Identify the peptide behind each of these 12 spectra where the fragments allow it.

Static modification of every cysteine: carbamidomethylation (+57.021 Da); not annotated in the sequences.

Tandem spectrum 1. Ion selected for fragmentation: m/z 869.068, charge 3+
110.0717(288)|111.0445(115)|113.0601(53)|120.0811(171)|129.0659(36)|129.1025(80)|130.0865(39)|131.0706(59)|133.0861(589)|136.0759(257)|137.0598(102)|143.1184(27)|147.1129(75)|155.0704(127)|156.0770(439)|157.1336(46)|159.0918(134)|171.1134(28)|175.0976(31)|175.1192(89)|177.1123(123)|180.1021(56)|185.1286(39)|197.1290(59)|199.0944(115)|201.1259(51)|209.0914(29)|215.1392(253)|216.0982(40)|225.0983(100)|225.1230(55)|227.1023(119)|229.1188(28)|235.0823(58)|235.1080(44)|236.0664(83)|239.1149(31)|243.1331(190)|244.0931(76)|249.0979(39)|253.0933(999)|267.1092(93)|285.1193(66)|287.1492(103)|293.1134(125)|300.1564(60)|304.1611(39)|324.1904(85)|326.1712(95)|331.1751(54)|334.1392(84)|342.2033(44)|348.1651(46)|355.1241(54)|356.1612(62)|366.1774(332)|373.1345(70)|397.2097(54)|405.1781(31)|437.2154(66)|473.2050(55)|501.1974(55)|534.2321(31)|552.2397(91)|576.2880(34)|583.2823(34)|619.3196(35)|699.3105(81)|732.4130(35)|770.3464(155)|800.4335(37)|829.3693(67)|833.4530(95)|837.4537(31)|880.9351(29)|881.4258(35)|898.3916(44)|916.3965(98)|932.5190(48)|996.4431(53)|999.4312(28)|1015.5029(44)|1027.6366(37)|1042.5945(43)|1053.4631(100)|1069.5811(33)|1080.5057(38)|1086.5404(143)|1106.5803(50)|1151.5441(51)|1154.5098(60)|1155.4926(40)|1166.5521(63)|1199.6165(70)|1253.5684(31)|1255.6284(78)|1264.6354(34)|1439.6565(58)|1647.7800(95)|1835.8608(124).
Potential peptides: no reliable match
Observed mass: 2604.182 Da

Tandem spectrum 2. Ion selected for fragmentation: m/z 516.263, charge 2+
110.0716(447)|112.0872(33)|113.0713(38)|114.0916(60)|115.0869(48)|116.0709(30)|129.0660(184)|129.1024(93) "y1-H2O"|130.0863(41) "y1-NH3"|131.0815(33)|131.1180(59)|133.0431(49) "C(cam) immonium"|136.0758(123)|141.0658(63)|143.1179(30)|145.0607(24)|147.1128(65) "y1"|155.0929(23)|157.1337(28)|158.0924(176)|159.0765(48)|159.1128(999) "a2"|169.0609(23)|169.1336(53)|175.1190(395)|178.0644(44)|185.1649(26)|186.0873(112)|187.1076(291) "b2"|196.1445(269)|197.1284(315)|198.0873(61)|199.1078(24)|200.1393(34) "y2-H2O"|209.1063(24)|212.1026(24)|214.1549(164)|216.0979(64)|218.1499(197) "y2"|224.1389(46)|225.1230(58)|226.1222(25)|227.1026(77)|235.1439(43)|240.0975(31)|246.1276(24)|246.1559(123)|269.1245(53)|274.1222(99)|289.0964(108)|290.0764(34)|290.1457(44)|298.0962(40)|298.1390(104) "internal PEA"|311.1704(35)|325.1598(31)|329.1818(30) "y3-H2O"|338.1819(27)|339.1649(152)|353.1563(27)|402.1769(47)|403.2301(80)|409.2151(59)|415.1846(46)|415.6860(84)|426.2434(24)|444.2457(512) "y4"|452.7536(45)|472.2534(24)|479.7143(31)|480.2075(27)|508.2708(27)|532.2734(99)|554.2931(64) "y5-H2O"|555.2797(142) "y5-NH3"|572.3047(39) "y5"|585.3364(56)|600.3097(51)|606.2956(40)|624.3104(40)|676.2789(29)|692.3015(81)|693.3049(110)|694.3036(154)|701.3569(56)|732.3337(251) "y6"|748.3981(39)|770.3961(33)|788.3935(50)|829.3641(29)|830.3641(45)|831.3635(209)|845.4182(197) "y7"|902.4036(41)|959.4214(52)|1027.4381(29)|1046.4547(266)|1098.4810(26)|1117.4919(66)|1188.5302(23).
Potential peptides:
1) SVICQPEAK - 98%
Observed mass: 1030.511 Da

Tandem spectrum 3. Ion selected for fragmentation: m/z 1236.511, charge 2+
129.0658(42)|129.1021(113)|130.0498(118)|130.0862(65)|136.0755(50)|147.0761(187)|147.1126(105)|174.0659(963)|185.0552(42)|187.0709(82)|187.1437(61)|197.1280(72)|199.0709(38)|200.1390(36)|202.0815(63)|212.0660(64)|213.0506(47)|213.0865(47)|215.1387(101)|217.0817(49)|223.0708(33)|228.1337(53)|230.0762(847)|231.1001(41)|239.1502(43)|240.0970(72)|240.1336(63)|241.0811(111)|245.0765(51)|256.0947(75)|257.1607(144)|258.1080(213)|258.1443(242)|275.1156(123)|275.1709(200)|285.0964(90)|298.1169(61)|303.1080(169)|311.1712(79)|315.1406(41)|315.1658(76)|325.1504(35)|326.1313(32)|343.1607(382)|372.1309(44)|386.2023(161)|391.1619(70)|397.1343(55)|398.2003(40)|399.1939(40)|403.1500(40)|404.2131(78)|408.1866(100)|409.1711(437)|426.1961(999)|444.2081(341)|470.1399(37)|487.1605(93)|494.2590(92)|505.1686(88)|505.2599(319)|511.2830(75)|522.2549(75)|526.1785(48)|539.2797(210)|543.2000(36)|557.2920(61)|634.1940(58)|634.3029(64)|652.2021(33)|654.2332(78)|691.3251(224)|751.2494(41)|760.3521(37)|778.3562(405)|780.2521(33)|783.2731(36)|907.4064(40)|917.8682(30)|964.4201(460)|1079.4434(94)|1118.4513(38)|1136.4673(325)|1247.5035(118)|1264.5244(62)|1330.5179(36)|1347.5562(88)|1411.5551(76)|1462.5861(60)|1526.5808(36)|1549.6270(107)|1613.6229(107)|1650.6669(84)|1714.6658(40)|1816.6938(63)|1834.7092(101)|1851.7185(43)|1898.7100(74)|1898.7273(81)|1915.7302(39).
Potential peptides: no peptide assigned
Observed mass: 2471.007 Da

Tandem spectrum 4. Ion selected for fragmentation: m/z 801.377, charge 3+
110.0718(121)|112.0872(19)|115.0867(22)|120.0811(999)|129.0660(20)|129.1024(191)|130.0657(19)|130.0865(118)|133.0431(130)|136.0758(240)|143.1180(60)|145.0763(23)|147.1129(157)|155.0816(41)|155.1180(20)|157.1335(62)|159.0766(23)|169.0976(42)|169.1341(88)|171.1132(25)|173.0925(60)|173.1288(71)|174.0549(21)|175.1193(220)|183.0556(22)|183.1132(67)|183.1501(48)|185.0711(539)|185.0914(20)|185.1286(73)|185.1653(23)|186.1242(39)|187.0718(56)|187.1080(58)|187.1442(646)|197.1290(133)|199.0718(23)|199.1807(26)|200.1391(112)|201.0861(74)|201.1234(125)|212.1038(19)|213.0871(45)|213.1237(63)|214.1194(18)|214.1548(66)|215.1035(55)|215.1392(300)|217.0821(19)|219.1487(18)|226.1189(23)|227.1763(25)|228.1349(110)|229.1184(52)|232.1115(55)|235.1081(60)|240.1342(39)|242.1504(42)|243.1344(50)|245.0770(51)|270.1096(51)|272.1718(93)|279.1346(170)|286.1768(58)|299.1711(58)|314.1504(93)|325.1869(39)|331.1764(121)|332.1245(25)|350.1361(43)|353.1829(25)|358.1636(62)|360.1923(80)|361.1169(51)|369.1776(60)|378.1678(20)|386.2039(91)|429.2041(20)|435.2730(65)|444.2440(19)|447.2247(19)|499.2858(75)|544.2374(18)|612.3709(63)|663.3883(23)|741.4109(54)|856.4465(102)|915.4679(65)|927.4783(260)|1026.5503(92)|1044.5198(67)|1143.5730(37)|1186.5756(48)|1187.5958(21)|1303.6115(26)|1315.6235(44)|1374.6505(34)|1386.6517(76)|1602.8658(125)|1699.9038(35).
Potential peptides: unidentified
Observed mass: 2401.109 Da

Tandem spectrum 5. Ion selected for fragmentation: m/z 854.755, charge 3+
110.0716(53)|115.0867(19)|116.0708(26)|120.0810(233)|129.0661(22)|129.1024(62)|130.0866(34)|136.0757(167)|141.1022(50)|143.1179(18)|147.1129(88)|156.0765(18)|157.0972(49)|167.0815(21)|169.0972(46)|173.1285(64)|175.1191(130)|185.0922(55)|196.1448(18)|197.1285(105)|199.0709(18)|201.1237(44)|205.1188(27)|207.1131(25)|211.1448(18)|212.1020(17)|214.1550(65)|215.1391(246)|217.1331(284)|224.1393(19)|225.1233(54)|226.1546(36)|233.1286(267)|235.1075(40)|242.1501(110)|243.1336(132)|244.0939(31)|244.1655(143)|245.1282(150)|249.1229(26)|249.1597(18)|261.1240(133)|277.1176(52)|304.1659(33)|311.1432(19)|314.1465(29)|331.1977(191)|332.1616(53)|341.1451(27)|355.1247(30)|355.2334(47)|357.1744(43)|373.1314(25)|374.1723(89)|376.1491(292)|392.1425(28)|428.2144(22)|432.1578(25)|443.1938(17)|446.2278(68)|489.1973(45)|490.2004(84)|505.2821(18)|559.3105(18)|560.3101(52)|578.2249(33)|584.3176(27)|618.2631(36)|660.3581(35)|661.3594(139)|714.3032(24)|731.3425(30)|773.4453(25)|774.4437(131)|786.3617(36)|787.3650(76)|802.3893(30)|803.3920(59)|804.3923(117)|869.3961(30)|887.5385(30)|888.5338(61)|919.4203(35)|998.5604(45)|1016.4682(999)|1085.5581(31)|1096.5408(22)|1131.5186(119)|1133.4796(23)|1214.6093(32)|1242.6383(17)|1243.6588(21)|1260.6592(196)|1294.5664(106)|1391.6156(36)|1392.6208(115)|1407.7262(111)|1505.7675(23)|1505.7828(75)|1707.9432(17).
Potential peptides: unassigned
Observed mass: 2561.243 Da

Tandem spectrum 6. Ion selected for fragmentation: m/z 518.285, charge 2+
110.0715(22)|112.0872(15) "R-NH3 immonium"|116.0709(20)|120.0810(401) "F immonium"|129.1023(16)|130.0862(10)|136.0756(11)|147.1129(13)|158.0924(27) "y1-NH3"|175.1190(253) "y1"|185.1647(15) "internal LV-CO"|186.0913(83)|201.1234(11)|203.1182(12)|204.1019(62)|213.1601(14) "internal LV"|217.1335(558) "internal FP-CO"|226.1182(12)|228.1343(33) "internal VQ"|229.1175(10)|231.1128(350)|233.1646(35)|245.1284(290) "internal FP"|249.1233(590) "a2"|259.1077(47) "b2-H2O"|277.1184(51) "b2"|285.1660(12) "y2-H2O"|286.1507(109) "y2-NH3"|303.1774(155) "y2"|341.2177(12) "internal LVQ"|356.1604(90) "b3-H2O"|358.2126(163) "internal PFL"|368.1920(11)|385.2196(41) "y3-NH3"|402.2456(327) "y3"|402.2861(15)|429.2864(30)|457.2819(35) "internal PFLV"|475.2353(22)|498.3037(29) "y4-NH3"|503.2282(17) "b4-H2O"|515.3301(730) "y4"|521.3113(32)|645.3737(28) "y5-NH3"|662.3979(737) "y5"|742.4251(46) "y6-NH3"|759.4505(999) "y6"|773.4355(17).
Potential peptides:
1) EFPFLVQR - 99%
Observed mass: 1034.555 Da

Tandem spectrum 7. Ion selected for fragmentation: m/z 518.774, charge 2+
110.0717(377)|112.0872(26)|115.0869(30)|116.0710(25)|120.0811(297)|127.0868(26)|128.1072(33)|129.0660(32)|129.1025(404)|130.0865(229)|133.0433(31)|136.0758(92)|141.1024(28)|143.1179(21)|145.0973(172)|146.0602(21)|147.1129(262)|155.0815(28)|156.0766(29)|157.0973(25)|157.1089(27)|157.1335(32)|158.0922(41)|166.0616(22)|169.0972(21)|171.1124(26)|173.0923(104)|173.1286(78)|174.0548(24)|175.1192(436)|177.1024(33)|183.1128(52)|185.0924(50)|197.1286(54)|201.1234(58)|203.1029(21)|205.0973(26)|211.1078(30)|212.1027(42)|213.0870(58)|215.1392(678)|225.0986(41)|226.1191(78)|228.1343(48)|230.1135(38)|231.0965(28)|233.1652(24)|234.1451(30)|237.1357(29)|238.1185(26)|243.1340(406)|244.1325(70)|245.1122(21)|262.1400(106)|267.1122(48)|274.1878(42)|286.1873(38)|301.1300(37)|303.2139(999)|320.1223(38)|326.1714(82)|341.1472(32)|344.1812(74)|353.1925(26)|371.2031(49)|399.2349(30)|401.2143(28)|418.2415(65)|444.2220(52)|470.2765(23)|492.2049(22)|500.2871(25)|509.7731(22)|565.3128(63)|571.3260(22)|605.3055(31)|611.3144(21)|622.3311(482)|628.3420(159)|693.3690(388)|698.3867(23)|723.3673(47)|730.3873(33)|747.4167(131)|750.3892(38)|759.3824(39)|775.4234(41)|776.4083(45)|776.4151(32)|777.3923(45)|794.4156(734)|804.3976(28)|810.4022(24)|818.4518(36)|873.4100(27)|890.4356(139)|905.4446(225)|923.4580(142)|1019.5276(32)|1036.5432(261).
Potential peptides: no confident match
Observed mass: 1035.533 Da

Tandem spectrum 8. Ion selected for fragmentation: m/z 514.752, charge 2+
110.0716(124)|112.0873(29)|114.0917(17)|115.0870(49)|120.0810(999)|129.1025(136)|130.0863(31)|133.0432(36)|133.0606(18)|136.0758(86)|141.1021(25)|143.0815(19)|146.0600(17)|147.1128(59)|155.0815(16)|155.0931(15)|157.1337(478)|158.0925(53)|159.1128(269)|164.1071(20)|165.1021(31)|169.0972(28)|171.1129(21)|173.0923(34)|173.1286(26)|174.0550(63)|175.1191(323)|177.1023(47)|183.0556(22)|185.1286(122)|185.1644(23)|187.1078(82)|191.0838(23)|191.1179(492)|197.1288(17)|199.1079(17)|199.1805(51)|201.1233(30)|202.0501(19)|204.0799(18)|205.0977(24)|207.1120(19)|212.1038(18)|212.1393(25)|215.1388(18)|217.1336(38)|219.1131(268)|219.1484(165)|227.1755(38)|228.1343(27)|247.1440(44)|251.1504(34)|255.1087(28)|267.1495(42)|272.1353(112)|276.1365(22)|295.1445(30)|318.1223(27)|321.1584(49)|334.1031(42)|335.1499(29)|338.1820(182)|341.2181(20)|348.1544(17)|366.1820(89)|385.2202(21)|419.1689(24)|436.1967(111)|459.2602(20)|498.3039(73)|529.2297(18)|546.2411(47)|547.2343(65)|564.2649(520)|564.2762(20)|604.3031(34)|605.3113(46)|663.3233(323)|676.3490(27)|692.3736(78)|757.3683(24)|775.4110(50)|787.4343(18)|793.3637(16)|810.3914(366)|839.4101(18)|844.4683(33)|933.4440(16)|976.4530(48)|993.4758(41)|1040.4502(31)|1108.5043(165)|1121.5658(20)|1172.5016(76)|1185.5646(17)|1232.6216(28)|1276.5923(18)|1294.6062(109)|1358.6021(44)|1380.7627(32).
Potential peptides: no reliable match
Observed mass: 1027.489 Da

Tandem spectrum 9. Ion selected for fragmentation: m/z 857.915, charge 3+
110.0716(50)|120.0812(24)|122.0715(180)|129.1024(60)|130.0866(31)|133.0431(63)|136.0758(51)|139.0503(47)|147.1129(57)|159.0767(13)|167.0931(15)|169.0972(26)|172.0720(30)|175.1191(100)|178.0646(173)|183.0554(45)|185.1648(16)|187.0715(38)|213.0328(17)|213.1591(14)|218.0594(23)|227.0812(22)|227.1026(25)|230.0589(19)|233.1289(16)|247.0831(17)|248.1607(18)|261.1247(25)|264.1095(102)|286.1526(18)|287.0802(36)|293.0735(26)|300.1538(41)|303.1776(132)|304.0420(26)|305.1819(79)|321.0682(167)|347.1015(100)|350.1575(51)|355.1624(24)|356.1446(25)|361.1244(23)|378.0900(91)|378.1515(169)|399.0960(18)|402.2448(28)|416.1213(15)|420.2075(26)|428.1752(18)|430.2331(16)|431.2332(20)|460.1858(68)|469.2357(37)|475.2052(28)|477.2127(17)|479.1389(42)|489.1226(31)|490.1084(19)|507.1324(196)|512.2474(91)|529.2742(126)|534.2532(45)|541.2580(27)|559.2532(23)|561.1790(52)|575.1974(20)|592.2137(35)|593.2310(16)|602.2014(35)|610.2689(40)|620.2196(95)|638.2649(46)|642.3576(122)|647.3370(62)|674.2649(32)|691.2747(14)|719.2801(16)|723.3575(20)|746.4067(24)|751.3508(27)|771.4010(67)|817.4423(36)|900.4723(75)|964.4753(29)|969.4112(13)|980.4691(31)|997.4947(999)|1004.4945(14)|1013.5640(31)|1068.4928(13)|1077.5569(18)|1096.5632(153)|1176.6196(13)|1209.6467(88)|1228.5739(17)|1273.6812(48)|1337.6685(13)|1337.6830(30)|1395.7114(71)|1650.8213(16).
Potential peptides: not identified
Observed mass: 2570.723 Da

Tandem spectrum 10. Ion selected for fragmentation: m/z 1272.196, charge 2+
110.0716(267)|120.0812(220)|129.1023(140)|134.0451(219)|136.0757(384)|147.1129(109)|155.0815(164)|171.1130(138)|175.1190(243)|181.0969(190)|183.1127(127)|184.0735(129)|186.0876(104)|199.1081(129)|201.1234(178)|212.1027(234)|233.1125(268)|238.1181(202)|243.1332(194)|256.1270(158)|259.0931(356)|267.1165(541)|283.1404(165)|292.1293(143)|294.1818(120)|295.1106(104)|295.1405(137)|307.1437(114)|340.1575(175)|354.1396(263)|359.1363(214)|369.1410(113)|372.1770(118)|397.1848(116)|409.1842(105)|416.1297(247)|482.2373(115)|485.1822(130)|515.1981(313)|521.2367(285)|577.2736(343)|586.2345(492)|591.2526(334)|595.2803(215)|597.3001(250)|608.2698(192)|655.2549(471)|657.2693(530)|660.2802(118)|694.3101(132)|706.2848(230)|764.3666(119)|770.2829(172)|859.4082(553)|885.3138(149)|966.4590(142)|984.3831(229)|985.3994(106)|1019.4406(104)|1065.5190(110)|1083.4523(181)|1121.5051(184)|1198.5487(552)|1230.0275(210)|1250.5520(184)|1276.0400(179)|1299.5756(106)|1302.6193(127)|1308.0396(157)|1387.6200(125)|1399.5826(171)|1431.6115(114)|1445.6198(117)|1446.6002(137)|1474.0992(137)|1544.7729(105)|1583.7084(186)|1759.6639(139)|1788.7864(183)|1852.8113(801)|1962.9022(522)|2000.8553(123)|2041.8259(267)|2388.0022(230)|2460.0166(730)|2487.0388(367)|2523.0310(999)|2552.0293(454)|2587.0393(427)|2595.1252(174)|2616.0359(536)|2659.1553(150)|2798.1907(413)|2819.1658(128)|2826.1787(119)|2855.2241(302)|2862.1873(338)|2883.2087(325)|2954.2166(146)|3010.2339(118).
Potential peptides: no confident match
Observed mass: 2542.377 Da

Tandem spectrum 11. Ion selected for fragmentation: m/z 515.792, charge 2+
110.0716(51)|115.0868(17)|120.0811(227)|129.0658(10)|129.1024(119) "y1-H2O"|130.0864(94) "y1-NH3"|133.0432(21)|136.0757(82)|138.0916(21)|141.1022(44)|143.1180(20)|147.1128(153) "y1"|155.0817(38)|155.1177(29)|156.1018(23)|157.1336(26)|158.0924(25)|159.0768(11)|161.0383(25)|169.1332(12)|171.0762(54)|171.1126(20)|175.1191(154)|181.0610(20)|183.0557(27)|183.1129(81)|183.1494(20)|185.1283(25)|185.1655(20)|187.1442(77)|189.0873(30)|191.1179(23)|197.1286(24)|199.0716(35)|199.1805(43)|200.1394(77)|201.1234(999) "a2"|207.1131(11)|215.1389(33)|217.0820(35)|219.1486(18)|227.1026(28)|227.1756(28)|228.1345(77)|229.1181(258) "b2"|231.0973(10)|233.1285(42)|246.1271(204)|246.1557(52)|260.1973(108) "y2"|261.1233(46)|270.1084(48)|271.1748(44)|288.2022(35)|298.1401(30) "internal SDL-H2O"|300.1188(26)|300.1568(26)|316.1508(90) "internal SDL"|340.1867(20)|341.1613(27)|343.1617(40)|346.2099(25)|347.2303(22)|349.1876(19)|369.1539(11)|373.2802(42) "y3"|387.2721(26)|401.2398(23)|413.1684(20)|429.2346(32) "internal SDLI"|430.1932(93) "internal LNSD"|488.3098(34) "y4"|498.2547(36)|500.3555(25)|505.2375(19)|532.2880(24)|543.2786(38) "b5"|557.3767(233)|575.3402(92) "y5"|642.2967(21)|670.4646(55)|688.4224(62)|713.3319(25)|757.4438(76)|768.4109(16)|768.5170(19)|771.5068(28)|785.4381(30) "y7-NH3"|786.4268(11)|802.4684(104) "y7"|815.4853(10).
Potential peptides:
1) EVLNSDLIK - 85%
Protein: Uncharacterized protein LOC113492127 isoform X1 (LOC113492127, A0A7E5VAF0)
Species: Trichoplusia ni
Observed mass: 1029.569 Da

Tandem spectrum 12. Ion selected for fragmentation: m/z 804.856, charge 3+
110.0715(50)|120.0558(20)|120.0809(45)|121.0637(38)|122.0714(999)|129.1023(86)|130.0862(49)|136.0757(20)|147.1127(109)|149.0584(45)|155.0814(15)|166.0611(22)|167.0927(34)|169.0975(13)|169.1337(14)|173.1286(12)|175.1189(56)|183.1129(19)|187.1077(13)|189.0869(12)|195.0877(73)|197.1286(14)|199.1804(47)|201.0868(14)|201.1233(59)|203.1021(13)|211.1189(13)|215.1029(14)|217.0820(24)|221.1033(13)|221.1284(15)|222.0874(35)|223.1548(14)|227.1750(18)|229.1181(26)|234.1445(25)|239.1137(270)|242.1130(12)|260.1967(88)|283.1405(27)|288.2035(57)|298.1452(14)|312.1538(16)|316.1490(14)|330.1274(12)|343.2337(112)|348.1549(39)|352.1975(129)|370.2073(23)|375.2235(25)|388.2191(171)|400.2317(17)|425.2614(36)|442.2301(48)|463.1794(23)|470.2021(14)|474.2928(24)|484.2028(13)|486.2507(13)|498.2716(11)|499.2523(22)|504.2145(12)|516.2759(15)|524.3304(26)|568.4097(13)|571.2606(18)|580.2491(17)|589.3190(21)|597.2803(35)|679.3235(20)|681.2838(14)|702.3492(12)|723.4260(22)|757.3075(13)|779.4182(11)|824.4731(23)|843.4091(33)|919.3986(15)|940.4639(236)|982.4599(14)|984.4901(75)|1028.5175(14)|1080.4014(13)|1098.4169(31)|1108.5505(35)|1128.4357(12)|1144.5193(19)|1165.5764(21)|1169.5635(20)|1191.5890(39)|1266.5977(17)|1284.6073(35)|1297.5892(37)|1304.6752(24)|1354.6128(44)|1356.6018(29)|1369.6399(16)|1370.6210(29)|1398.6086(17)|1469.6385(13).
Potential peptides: unidentified
Observed mass: 2411.546 Da

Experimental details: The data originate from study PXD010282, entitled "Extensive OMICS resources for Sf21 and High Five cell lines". The study's record names Spodoptera frugiperda and Trichoplusia ni. The peptides come from proteins digested with trypsin. The peak lists were processed by MaxQuant, which moves fragments of known charge to their 1+ m/z.